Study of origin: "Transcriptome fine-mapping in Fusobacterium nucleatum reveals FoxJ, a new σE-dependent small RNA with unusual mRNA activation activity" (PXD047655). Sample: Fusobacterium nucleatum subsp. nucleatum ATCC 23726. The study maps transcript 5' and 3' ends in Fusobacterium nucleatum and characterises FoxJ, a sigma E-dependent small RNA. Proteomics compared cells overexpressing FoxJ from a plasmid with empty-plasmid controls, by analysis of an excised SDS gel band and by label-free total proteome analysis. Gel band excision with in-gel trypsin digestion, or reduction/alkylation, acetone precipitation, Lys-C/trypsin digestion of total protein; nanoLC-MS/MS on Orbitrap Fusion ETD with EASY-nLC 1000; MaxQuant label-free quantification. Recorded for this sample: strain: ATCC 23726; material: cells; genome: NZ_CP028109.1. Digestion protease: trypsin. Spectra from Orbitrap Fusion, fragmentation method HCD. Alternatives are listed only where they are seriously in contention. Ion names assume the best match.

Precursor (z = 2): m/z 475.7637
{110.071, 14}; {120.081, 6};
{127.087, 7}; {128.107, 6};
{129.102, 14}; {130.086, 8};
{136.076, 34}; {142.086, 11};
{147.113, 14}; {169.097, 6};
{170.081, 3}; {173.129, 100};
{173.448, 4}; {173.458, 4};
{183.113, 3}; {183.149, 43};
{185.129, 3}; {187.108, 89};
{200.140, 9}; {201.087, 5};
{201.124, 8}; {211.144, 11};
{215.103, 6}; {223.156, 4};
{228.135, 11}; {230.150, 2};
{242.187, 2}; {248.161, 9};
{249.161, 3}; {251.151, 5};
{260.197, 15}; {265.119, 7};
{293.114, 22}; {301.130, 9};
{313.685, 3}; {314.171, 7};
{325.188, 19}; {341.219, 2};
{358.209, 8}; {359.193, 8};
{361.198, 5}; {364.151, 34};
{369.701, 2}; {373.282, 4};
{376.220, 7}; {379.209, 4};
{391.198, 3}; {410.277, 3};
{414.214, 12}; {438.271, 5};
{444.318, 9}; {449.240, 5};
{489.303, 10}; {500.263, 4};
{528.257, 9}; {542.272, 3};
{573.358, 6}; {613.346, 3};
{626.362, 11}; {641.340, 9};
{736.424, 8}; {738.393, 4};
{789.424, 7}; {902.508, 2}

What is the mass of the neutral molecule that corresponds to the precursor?
949.513 Da = 2 × (m/z − 1.00728).

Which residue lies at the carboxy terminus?
That is lysine (K).

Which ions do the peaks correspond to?
147.113 = y(1)+; 260.197 = y(2)+; 373.282 = y(3)+; 444.318 = y(4)+; 573.358 = y(5)+; 736.424 = y(6)+; 215.103 = b(2)+; 129.102 = y(1)-H2O+; 130.086 = y(1)-NH3+; 242.187 = y(2)-H2O+; 187.108 = a(2)+; 314.171 = int EAL; 364.151 = int YEA; 136.076 = immonium Y

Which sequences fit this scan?
DVYEALLK 0.99
Likely co-fragmented peptide: SLPINLYHIQTK, charge 3, m/z 476.27; its peaks: 201.124 = b(2)+; 248.161 = y(2)+; 376.220 = y(3)+; 489.303 = y(4)+; 626.362 = y(5)+; 789.424 = y(6)+; 902.508 = y(7)+